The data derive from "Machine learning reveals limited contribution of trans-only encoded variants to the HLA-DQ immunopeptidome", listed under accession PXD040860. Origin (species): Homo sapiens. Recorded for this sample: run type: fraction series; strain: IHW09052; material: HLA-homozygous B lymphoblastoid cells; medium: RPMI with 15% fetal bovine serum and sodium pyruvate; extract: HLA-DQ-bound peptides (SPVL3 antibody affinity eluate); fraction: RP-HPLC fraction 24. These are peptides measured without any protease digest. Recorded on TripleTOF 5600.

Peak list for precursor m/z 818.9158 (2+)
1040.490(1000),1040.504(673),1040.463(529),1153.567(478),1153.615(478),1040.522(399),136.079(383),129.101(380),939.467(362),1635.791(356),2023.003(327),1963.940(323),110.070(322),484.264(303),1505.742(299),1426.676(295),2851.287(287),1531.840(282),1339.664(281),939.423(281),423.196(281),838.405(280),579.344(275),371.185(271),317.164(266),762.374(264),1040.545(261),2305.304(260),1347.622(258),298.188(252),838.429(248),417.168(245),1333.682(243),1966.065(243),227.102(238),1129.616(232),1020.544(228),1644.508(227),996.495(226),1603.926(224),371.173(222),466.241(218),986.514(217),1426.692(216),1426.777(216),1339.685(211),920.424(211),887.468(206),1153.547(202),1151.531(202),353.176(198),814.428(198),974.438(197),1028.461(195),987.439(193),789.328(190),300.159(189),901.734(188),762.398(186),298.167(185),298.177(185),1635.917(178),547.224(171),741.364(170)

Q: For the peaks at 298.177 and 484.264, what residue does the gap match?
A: The gap is 186.087, which matches tryptophan (W), residue mass 186.079.

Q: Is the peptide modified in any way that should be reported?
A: No.

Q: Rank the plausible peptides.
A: LPSWLTTGNYRIES (prob. 99%)

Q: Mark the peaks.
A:
| m/z | ion |
|---|---|
| 838.405 | y7 |
| 939.467 | y8 |
| 1040.504 | y9 |
| 1153.567 | y10 |
| 1339.664 | y11 |
| 1426.692 | y12 |
| 762.374 | y13 2+ |
| 298.177 | b3 |
| 484.264 | b4 |
| 1505.742 | y13-H2O |
| 466.241 | b4-H2O |
| 838.429 | b8-H2O |
| 371.173 | PSW internal |

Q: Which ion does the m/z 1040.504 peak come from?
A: m/z 1040.504 corresponds to y9, i.e. the last 9 residues (TTGNYRIES), charge 1+.

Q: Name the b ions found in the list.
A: b3 and b4.

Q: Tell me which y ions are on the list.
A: y7, y8, y9, y10, y11, y12 and y13.

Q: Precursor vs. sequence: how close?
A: The calculated m/z is 818.9201, so the error is -5.3 ppm.